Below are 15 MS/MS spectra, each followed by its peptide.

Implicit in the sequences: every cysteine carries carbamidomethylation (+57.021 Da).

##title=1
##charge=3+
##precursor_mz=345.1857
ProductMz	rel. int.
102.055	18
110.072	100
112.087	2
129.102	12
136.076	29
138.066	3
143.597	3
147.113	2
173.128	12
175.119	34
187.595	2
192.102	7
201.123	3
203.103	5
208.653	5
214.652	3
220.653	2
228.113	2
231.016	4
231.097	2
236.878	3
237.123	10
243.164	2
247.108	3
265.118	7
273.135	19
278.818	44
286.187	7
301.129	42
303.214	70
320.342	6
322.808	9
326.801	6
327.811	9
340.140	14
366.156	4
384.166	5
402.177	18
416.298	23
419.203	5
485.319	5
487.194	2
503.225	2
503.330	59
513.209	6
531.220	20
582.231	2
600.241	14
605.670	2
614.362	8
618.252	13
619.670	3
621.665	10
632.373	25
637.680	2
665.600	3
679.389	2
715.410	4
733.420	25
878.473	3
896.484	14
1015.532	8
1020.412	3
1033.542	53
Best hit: HYTESIKR - confident, 99%
Formula: C45H72N14O14 | Order not shown by the fragments: none
Matched peaks: imm E at 102.055; imm H at 110.072; imm R-17 at 112.087; imm Y at 136.076; y2-17(2+) at 143.597; internal SI-28 at 173.128; y1 at 175.119; internal SI at 201.123; internal TE-28 at 203.103; y3(2+) at 208.653; internal TE at 231.097; internal YT-28 at 237.123; y4-18(2+) at 243.164; internal YT-18 at 247.108; internal YT at 265.118; a2 at 273.135; y2-17 at 286.187; b2 at 301.129; y2 at 303.214; b3-18 at 384.166; b3 at 402.177; y3 at 416.298; y4-18 at 485.319; a4 at 503.225; y4 at 503.330; b4-18 at 513.209; b4 at 531.220; b5-18 at 600.241; y5-18 at 614.362; b5 at 618.252; y5 at 632.373; y6-18 at 715.410; y6 at 733.420; y7-18 at 878.473; y7 at 896.484; p at 1033.542

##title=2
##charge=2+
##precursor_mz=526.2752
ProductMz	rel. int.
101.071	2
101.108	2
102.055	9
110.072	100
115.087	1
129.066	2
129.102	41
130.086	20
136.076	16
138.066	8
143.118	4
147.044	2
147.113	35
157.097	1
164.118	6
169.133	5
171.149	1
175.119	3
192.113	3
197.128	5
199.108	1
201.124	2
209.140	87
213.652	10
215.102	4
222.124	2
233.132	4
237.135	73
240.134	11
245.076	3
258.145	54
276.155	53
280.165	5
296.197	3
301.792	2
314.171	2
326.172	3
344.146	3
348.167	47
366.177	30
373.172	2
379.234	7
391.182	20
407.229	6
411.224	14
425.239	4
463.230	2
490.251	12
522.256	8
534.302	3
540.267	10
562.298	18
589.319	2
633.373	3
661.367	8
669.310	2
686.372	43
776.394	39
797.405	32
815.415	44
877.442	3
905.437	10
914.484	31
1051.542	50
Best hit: HVEPAIEEK - confident, 99%
Formula: C46H74N12O16 | Order not shown by the fragments: A5-E7
Matched peaks: imm K at 101.108; imm E at 102.055; imm H at 110.072; y1-18 at 129.102; y1-17 at 130.086; y1 at 147.113; a2 at 209.140; b2 at 237.135; y2-18 at 258.145; y2 at 276.155; internal AIE at 314.171; internal VEP at 326.172; b3-18 at 348.167; b3 at 366.177; internal EPAI at 411.224; b4 at 463.230; internal PAIEE at 540.267; y5 at 589.319; y6 at 686.372; b7 at 776.394; y7-18 at 797.405; y7 at 815.415; a8 at 877.442; b8 at 905.437; y8 at 914.484; p at 1051.542

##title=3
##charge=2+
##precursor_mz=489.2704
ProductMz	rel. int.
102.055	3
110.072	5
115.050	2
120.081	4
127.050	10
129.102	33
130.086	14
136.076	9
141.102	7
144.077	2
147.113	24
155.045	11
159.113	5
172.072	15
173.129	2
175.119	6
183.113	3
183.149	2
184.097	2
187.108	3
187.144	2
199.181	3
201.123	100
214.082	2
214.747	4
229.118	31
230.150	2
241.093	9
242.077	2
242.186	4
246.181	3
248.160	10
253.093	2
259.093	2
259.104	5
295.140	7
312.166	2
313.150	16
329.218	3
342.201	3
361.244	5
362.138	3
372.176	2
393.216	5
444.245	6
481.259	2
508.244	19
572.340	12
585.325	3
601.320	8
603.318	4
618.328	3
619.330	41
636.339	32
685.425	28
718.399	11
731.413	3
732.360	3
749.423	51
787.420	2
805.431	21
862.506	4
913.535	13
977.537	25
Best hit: DILKDM(ox)VK - confident, 99%
Formula: C42H76N10O14S | Order not shown by the fragments: none
Matched peaks: y1-18 at 129.102; y1-17 at 130.086; y1 at 147.113; a2 at 201.123; b2 at 229.118; internal LK at 242.186; y2 at 246.181; y3-64 at 329.218; b3 at 342.201; internal DM(ox)V at 362.138; y3 at 393.216; y4-64 at 444.245; y4 at 508.244; y5-64 at 572.340; b5 at 585.325; y5-18 at 618.328; y5 at 636.339; y6-64 at 685.425; y6-18 at 731.413; b6 at 732.360; y6 at 749.423; y7 at 862.506; p at 977.537

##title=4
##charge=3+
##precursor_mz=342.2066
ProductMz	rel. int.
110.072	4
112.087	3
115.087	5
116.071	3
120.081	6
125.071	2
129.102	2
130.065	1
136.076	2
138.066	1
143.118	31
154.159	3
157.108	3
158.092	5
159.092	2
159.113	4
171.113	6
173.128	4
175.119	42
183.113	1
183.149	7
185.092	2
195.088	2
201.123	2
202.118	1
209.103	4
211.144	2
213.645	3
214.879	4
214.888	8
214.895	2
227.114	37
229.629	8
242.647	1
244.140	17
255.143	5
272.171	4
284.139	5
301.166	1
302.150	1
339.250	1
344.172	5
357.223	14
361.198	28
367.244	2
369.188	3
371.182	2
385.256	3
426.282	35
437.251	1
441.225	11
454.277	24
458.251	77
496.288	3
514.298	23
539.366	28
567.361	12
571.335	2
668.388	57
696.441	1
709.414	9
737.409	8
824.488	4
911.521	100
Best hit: ISRPLPWR - confident, 99%
Formula: C48H77N15O10 | Order not shown by the fragments: none
Matched peaks: imm R-17 at 112.087; y1-18 at 157.108; y1-17 at 158.092; imm W at 159.092; a2 at 173.128; y1 at 175.119; b2-18 at 183.113; internal PL-28 at 183.149; b2 at 201.123; internal PL at 211.144; y3(2+) at 229.629; internal SR at 244.140; internal PW at 284.139; y2-17 at 344.172; b3 at 357.223; y2 at 361.198; internal RPL at 367.244; a4 at 426.282; b4-17 at 437.251; y3-17 at 441.225; b4 at 454.277; y3 at 458.251; a5 at 539.366; b5 at 567.361; y4 at 571.335; y5 at 668.388; y6 at 824.488; y7 at 911.521

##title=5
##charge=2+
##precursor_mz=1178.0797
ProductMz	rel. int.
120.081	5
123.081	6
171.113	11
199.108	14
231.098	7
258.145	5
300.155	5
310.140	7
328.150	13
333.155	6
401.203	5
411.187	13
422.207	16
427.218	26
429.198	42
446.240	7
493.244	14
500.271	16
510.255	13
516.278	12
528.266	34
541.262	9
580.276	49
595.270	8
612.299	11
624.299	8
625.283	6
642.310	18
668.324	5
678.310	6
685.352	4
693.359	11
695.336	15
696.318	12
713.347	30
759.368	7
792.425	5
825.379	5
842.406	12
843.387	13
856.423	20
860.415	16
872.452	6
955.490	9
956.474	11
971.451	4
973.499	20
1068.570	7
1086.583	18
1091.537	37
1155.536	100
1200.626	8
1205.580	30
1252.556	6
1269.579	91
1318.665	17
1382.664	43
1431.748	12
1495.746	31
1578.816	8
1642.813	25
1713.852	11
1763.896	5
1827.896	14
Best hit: TPTEVNAYLINPSDYISAMQK - fairly confident, 90%
Formula: C104H163N25O35S | Order not shown by the fragments: T1-P2, Y8-K21
Matched peaks: a2 at 171.113; b2 at 199.108; y2-17 at 258.145; b3 at 300.155; internal PTE-18 at 310.140; internal PTE at 328.150; a4 at 401.203; b4-18 at 411.187; internal PTEV at 427.218; b4 at 429.198; a5 at 500.271; b5-18 at 510.255; b5 at 528.266; internal PTEVN at 541.262; internal PTEVNA at 612.299; b6-18 at 624.299; b6-17 at 625.283; b6 at 642.310; a7 at 685.352; b7-18 at 695.336; b7-17 at 696.318; b7 at 713.347; y14 at 1642.813; y15 at 1713.852; y16 at 1827.896

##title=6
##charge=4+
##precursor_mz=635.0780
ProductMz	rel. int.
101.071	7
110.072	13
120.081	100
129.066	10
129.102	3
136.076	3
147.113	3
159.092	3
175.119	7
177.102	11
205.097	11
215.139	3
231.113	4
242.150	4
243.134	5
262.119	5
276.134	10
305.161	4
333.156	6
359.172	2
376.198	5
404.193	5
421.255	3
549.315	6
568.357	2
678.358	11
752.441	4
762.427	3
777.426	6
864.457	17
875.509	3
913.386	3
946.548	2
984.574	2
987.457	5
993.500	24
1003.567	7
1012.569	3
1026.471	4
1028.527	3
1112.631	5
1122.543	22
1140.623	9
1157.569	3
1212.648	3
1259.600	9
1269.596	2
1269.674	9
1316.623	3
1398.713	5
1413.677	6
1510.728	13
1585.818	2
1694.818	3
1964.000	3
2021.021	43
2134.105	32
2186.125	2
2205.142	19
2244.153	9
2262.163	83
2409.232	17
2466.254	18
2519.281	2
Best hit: AGFGAIGLRPSPPGHEESVEQFVR - confident, 99%
Formula: C113H173N33O34 | Order not shown by the fragments: L8-R9, P10-S11, F22-V23
Matched peaks: a2 at 101.071; imm H at 110.072; imm F at 120.081; b2 at 129.066; y1 at 175.119; internal GF-28 at 177.102; internal GF at 205.097; internal GAI at 242.150; internal GFG at 262.119; b3 at 276.134; a4 at 305.161; b4 at 333.156; a5 at 376.198; b5 at 404.193; y3 at 421.255; y4 at 549.315; y5 at 678.358; y6 at 777.426; y7 at 864.457; y8 at 993.500; y9 at 1122.543; y10 at 1259.600; y11 at 1316.623; y12 at 1413.677; y13 at 1510.728; y15 at 1694.818; y17 at 1964.000; y18 at 2021.021; y19 at 2134.105; y20 at 2205.142; y21-18 at 2244.153; y21 at 2262.163; y22 at 2409.232; y23 at 2466.254

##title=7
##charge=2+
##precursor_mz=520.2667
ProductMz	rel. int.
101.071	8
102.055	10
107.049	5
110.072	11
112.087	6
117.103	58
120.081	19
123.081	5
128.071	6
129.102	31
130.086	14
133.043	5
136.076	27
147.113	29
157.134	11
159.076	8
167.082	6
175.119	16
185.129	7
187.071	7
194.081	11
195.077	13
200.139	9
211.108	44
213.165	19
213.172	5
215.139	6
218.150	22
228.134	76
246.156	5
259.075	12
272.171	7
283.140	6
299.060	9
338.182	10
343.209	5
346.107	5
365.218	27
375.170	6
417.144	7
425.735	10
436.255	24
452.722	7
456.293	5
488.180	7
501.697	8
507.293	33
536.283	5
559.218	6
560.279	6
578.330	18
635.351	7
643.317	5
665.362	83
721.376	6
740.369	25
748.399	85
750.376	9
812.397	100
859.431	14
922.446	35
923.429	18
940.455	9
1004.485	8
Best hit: VQM(ox)SAAAFAK - confident, 99%
Formula: C45H74N12O14S | Order not shown by the fragments: none
Matched peaks: imm Q at 101.071; imm F at 120.081; y1-18 at 129.102; y1-17 at 130.086; y1 at 147.113; internal SA at 159.076; a2 at 200.139; b2-17 at 211.108; y2 at 218.150; b2 at 228.134; y3 at 365.218; b3 at 375.170; y4 at 436.255; y5 at 507.293; y6 at 578.330; y7 at 665.362; y8-64 at 748.399; y8 at 812.397; y9-18 at 922.446; y9-17 at 923.429; y9 at 940.455

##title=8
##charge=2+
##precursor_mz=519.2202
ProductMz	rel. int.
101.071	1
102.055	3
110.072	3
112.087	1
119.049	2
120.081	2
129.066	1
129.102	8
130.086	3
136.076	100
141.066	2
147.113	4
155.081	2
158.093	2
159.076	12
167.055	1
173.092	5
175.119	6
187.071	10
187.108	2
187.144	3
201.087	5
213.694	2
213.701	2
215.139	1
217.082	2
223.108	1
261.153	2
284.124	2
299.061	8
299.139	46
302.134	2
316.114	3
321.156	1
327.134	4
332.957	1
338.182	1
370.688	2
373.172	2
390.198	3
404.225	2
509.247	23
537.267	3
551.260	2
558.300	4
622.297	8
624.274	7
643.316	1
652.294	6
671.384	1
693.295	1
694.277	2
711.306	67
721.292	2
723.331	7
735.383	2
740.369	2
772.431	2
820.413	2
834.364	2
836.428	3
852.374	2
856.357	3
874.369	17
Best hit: YYSDGNYR - confident, 99%
Formula: C46H60N12O16 | Order not shown by the fragments: G5-N6
Matched peaks: imm R-17 at 112.087; imm Y at 136.076; y1-17 at 158.093; y1 at 175.119; a2 at 299.139; y2-17 at 321.156; b2 at 327.134; y2 at 338.182; y4 at 509.247; y5 at 624.274; y6-18 at 693.295; y6-17 at 694.277; y6 at 711.306; y7-18 at 856.357; y7 at 874.369

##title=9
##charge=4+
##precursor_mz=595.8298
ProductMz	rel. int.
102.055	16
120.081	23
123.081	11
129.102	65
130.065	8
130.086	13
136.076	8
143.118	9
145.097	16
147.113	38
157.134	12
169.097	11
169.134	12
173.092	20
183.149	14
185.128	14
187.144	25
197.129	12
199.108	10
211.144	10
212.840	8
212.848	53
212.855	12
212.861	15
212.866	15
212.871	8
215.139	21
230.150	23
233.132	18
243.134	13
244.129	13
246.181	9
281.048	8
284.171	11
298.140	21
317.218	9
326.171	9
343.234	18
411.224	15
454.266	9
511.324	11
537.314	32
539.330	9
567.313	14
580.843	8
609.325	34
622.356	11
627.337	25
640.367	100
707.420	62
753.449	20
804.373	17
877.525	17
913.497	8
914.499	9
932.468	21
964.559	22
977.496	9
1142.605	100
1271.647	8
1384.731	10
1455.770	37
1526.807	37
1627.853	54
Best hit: TKIPAEITAALEPIKDNEEAVK - confident, 99%
Formula: C105H178N26O36 | Order not shown by the fragments: T1-K2, P4-A5, P13-I14, D16-E19
Matched peaks: imm E at 102.055; y1-18 at 129.102; y1-17 at 130.086; internal TA-28 at 145.097; y1 at 147.113; internal AL-28 at 157.134; internal PA at 169.097; internal TA at 173.092; internal IP-28 at 183.149; internal AL at 185.128; internal IT-28 at 187.144; internal IT-18 at 197.129; internal IP at 211.144; internal IT at 215.139; b2 at 230.150; internal EI at 243.134; internal KD at 244.129; y2 at 246.181; internal PAE at 298.140; y3 at 317.218; b3 at 343.234; internal IPAE at 411.224; b9-18(2+) at 454.266; b5 at 511.324; b6-18 at 622.356; b6 at 640.367; b7 at 753.449; y7 at 804.373; y8 at 932.468; y10 at 1142.605; y11 at 1271.647; y12 at 1384.731; y13 at 1455.770; y14 at 1526.807; y15 at 1627.853

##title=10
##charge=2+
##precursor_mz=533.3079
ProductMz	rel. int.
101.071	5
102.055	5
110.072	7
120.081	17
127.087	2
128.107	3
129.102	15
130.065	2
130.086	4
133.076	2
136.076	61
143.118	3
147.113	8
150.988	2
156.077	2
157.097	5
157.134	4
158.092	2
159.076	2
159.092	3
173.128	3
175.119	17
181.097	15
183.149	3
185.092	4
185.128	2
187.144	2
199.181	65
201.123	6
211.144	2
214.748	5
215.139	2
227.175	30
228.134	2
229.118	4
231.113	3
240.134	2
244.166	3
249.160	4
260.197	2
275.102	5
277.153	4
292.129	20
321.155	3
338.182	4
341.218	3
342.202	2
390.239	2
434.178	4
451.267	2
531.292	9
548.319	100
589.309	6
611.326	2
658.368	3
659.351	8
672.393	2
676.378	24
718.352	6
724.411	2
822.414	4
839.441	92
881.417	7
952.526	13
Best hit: LLYQPIYR - confident, 99%
Formula: C52H80N12O12 | Order not shown by the fragments: none
Matched peaks: imm Q at 101.071; imm Y at 136.076; y1-17 at 158.092; y1 at 175.119; internal PI-28 at 183.149; a2 at 199.181; internal PI at 211.144; b2 at 227.175; internal LY-28 at 249.160; internal LY at 277.153; internal YQ at 292.129; y2-17 at 321.155; y2 at 338.182; b3 at 390.239; y3 at 451.267; y4-17 at 531.292; y4 at 548.319; y5-17 at 659.351; y5 at 676.378; y6-17 at 822.414; y6 at 839.441; y7 at 952.526

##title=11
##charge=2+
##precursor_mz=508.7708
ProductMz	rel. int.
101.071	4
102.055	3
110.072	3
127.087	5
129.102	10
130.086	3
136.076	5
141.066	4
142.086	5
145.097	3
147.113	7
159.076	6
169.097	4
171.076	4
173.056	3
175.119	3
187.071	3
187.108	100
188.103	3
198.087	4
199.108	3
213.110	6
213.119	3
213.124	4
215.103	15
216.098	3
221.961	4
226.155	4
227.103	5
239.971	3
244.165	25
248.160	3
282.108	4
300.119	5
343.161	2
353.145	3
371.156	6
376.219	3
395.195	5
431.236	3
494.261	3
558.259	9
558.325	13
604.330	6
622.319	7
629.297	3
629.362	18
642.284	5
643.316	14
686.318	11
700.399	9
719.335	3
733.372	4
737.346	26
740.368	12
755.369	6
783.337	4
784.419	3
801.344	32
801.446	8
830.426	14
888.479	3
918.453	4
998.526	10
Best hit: QSTAASNLPK - confident, 99%
Formula: C42H73N13O16 | Order not shown by the fragments: S6-L8
Matched peaks: a1 at 101.071; y1-18 at 129.102; y1-17 at 130.086; y1 at 147.113; a2 at 188.103; b2-18 at 198.087; b2 at 216.098; y2-18 at 226.155; y2 at 244.165; b3-17 at 300.119; b4-17 at 371.156; y5 at 558.325; y6 at 629.362; b7-18 at 642.284; y7 at 700.399; b8-18 at 755.369; y8-17 at 784.419; y8 at 801.446; y9 at 888.479

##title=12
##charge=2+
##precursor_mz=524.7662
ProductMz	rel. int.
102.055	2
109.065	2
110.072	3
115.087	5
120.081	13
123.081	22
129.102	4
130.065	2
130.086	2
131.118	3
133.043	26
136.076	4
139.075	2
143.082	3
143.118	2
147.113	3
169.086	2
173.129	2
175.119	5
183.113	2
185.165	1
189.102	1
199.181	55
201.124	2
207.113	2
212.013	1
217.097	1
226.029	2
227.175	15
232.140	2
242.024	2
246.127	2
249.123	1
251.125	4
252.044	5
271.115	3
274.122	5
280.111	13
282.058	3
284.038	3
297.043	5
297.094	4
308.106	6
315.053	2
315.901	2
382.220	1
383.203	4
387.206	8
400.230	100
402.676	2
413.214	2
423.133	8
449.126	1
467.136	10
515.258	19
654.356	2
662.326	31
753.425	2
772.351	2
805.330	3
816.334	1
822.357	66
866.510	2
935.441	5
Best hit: LLCFDPAGR - confident, 99%
Formula: C46H73N13O13S | Order not shown by the fragments: P6-A7
Matched peaks: imm F at 120.081; imm C(cam) at 133.043; y1 at 175.119; a2 at 199.181; b2 at 227.175; y2 at 232.140; internal LC-28 at 246.127; internal LC at 274.122; internal CF-28 at 280.111; internal CF at 308.106; y4-18 at 382.220; y4-17 at 383.203; b3 at 387.206; y4 at 400.230; y7-18(2+) at 402.676; internal CFD at 423.133; y5 at 515.258; y6 at 662.326; y7-17 at 805.330; y7 at 822.357; y8 at 935.441

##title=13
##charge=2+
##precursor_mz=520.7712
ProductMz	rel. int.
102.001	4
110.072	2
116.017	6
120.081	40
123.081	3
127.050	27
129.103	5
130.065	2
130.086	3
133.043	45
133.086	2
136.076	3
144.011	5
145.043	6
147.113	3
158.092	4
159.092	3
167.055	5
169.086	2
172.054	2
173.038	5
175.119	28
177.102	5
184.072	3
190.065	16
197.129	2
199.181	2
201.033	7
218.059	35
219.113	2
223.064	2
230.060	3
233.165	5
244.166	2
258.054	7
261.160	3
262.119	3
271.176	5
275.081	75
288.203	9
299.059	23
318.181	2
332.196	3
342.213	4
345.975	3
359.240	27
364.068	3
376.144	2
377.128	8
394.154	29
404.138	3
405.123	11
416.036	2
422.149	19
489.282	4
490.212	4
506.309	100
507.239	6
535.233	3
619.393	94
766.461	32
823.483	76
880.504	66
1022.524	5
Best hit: CGGFIFALR - confident, 99%
Formula: C48H73N13O11S | Order not shown by the fragments: none
Matched peaks: imm F at 120.081; a1 at 133.043; y1-17 at 158.092; y1 at 175.119; a2 at 190.065; b2 at 218.059; internal FA at 219.113; internal FI-28 at 233.165; internal FI at 261.160; internal GGF at 262.119; y2-17 at 271.176; b3 at 275.081; y2 at 288.203; internal GFI at 318.181; internal IFA at 332.196; y3-17 at 342.213; y3 at 359.240; a4 at 394.154; b4-18 at 404.138; b4 at 422.149; y4-17 at 489.282; y4 at 506.309; a5 at 507.239; b5 at 535.233; y5 at 619.393; y6 at 766.461; y7 at 823.483; y8 at 880.504

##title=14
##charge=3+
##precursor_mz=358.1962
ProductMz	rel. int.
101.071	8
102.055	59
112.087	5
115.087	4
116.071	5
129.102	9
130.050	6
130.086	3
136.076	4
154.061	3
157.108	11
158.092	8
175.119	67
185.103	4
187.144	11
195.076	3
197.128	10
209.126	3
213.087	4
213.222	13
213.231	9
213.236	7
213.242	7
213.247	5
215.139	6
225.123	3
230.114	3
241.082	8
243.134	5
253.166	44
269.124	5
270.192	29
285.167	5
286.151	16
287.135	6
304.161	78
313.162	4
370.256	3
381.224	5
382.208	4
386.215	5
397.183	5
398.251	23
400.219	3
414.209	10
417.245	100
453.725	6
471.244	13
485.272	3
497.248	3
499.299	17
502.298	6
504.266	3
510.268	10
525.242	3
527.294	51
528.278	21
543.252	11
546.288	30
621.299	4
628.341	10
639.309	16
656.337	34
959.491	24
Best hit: LRQEELER - confident, 99%
Formula: C44H77N15O16 | Order not shown by the fragments: none
Matched peaks: imm Q at 101.071; imm E at 102.055; imm R-17 at 112.087; y1-18 at 157.108; y1-17 at 158.092; y1 at 175.119; y3(2+) at 209.126; internal EL-28 at 215.139; internal EL-18 at 225.123; internal EL at 243.134; b2-17 at 253.166; b2 at 270.192; internal RQ at 285.167; y2-18 at 286.151; y2-17 at 287.135; y2 at 304.161; a3 at 370.256; b3-17 at 381.224; b3 at 398.251; y3-17 at 400.219; internal RQE at 414.209; y3 at 417.245; y7-18(2+) at 471.244; a4 at 499.299; b4-17 at 510.268; b4 at 527.294; y4-18 at 528.278; internal RQEE at 543.252; y4 at 546.288; a5 at 628.341; b5-17 at 639.309; b5 at 656.337; y7 at 959.491

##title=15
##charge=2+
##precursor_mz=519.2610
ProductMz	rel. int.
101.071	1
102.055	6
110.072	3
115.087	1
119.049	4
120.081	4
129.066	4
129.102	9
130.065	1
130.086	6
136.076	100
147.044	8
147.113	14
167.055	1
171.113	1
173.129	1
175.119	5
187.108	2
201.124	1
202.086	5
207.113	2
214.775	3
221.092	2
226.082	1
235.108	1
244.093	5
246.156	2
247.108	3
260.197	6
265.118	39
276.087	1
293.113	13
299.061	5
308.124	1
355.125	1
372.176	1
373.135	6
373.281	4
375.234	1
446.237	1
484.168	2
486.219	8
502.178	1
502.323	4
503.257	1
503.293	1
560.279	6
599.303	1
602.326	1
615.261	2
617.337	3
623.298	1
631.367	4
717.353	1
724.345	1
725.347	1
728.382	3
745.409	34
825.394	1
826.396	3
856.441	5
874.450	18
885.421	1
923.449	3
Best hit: YENEELIK - confident, 99%
Formula: C46H72N10O17 | Order not shown by the fragments: none
Matched peaks: imm E at 102.055; y1-18 at 129.102; y1-17 at 130.086; imm Y at 136.076; y1 at 147.113; internal EN-18 at 226.082; internal EN at 244.093; y2 at 260.197; a2 at 265.118; b2 at 293.113; internal ENE-18 at 355.125; internal EEL at 372.176; internal ENE at 373.135; y3 at 373.281; internal NEEL at 486.219; internal ENEE at 502.178; y4 at 502.323; y5 at 631.367; y6-17 at 728.382; y6 at 745.409; y7-18 at 856.441; y7 at 874.450

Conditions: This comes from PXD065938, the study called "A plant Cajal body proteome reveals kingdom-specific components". Taxonomy: Nicotiana benthamiana. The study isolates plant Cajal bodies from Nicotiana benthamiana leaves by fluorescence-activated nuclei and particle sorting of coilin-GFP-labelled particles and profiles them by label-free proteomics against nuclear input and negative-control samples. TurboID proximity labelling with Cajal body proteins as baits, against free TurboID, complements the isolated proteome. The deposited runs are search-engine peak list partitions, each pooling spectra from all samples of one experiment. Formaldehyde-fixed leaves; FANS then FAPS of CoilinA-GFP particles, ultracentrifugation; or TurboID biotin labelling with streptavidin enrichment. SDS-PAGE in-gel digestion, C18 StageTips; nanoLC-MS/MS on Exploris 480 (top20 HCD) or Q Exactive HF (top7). The proteins had been digested by trypsin. Peaks come from MaxQuant's processed lists, in which most multiply charged fragments are given as 1+.